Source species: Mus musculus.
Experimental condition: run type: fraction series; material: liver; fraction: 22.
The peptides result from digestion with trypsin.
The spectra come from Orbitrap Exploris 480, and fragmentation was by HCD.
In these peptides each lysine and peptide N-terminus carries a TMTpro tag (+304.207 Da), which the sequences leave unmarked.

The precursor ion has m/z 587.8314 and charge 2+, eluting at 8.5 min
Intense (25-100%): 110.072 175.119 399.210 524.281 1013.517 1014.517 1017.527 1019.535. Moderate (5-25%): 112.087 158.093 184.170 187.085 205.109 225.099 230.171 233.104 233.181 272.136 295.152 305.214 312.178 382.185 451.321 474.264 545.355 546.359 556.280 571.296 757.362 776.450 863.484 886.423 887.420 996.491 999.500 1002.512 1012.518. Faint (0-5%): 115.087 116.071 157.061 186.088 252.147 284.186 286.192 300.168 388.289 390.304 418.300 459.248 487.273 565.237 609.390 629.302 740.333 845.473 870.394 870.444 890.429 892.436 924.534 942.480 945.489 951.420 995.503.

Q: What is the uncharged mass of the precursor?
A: The expression (m/z − 1.00728) × 2 evaluates to 1173.648 Da.

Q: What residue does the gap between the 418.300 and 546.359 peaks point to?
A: Spacing 128.059 -> glutamine (Q), residue mass 128.059.

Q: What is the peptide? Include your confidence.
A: IQTESHR (almost certain)

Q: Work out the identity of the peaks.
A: 175.12 = y1 | 312.18 = y2 | 399.21 = y3 | 629.30 = y5 | 757.36 = y6 | 418.30 = b1 | 546.36 = b2 | 776.45 = b4 | 863.48 = b5 | 158.09 = y1-NH3 | 295.15 = y2-NH3 | 382.19 = y3-NH3 | 740.33 = y6-NH3 | 845.47 = b5-H2O | 390.30 = a1 | 110.07 = imm(H) | 112.09 = imm(R-NH3) | 305.21 = cleaved tag

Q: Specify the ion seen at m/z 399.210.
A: The peak at m/z 399.210 is the ion y3, which here means the last 3 residues (SHR), charge 1+.

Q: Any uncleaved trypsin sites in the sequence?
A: Zero.